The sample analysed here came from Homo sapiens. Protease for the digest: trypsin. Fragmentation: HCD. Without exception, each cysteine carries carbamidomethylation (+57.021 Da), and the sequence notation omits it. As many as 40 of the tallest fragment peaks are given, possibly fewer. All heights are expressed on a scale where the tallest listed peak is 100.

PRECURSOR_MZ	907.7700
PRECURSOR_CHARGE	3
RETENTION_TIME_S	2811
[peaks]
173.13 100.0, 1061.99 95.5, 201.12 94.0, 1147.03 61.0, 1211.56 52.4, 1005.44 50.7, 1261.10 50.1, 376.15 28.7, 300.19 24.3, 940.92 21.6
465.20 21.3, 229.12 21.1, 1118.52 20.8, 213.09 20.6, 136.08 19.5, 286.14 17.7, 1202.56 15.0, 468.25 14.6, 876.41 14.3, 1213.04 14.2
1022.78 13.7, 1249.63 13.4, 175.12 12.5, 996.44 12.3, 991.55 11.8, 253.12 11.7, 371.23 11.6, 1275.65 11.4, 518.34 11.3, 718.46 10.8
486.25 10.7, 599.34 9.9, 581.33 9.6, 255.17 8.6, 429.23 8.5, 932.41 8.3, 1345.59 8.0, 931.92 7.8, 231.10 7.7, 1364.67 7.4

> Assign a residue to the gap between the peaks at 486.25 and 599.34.
Gap 113.09: leucine or isoleucine (L/I), residue mass 113.08.

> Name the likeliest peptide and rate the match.
1) SIVEGIIEEEEEDEEGSESISKRK [99%]

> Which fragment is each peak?
y4 (518.34); y6 (718.46); y9 (991.55); y11 (1249.63); y12 (1364.67); y15^2 (876.41); y16^2 (940.92); y17^2 (1005.44); y18^2 (1061.99); y19^2 (1118.52); y20^2 (1147.03); y21^2 (1211.56); y22^2 (1261.10); b2 (201.12); b3 (300.19); b4 (429.23); b5 (486.25); b6 (599.34); y16-H2O^2 (931.92); y16-NH3^2 (932.41); y17-H2O^2 (996.44); y21-H2O^2 (1202.56); b5-H2O (468.25); b6-H2O (581.33); a2 (173.13); int. VE (229.12); int. VEG (286.14)

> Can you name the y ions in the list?
y4, y6, y9, y11, y12, y15, y16, y17, y18, y19, y20, y21 and y22.